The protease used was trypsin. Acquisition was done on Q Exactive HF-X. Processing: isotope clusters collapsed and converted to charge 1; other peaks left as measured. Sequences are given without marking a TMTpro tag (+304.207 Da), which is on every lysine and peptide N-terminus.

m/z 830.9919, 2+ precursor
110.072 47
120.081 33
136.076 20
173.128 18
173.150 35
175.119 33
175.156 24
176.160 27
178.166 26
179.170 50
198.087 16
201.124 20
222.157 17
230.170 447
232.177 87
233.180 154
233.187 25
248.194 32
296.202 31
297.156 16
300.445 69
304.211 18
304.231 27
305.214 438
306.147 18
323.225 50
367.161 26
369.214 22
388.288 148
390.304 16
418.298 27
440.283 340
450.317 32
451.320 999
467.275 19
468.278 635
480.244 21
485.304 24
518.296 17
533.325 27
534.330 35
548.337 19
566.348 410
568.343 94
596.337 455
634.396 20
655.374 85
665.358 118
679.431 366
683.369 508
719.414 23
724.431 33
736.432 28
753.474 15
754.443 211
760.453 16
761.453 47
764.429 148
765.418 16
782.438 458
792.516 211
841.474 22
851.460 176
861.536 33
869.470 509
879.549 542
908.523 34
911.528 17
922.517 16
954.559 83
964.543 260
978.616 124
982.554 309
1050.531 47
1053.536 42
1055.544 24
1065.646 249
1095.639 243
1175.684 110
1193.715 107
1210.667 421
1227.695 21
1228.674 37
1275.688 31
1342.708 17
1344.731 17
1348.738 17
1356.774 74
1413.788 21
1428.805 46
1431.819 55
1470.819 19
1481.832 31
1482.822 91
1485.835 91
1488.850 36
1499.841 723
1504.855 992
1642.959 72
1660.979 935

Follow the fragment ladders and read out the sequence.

Precursor m/z 830.9919, charge 2+, neutral mass 1659.969 Da.

Beginning at water plus a proton (19.018), read the y ions from the C-terminus:
y1 451.320: +432.302 = K(+304.21)
y2 566.348: +115.028 = D
y3 679.431: +113.083 = L/I
y4 792.516: +113.085 = L/I
y5 879.549: +87.033 = S
y6 978.616: +99.067 = V
y7 1065.646: +87.030 = S
y8 1193.715: +128.069 = Q
From the last y ion to the intact peptide (MH+): 467.26 = Y with the terminal +304.21

Reading the b ions from the N-terminus, with a proton (1.007) as the start:
b1 468.278: +467.271 = Y with the terminal +304.21
b2 596.337: +128.059 = Q
b3 683.369: +87.032 = S
b4 782.438: +99.069 = V
b5 869.470: +87.032 = S
b6 982.554: +113.084 = L/I
b7 1095.639: +113.085 = L/I
b8 1210.667: +115.028 = D
Whole peptide (MH+, less water) minus the last b ion: 432.30 = K(+304.21)

With a calculated mass of 1659.969 Da, YQSVSLLDK is the matched peptide. The steps do not tell L from I, so the letters chosen there are not shown by the ladders.

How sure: 99%
Labelled peaks: immonium Y (136.076) | int SL-28 (173.128) | int SL (201.124) | cleaved tag (305.214) | y1 (451.320) | b1 (468.278) | y7^2+ (533.325) | y2-18 (548.337) | y2 (566.348) | a2 (568.343) | b2 (596.337) | a3 (655.374) | b3-18 (665.358) | y3 (679.431) | b3 (683.369) | a4 (754.443) | b4-18 (764.429) | b4-17 (765.418) | b4 (782.438) | y4 (792.516) | a5 (841.474) | b5-18 (851.460) | y5-18 (861.536) | b5 (869.470) | y5 (879.549) | a6 (954.559) | b6-18 (964.543) | y6 (978.616) | b6 (982.554) | y7 (1065.646) | b7 (1095.639) | y8 (1193.715) | b8 (1210.667) | precursor (1660.979)